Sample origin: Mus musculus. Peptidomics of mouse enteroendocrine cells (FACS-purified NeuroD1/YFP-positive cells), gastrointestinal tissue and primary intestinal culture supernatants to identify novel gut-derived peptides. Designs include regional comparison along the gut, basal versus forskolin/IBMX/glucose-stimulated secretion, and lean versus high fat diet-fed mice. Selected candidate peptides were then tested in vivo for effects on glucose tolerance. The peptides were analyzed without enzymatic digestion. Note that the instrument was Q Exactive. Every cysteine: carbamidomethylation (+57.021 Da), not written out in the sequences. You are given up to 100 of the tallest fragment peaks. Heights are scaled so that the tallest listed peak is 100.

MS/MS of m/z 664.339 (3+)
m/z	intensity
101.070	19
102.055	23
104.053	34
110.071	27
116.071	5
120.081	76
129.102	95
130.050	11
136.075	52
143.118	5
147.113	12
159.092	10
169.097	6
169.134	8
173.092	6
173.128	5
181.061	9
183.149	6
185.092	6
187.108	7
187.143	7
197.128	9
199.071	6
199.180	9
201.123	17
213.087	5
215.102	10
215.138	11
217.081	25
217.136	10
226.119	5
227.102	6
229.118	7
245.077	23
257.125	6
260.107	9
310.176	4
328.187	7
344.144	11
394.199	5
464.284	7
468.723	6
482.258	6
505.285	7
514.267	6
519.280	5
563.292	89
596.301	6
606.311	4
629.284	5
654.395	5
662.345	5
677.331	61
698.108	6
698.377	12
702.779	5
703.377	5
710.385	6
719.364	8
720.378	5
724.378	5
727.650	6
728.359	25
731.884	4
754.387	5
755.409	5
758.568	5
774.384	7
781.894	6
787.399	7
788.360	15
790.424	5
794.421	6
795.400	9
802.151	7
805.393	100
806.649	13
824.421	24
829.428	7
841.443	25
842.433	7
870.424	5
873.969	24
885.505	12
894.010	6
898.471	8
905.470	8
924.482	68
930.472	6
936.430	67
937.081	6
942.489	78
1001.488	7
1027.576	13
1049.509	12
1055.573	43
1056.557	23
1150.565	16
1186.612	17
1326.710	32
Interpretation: DEVERVITIMQNPRQY (near certain, 99%)
Modifications: none; Molecular formula: C85H139N25O28S; Calculated monoisotopic mass: 1989.9942 Da; Cleavages seen: 11 of 15; Observed mass: 1989.995 Da; Residues whose order the peaks leave open: D1-E2, E4-R5, P13-Q15
Annotation: imm(Q) 101.070 | imm(E) 102.055 | imm(M) 104.053 | imm(Y) 136.075 | internal IT-CO 187.143 | internal IT-H2O 197.128 | internal EV-CO 201.123 | internal IT 215.138 | a2 217.081 | internal EV 229.118 | b2 245.077 | internal MQ 260.107 | b3 344.144 | y7++ 468.723 | b9-H2O++ 519.280 | y4 563.292 | b5 629.284 | y5 677.331 | b6 728.359 | b13-H2O++ 754.387 | y6-NH3 788.360 | y6 805.393 | y13++ 824.421 | b7 841.443 | y14++ 873.969 | b15++ 905.470 | b8-H2O 924.482 | y7 936.430 | b8 942.489 | a9 1027.576 | y8 1049.509 | b9 1055.573 | y9 1150.565 | b10 1186.612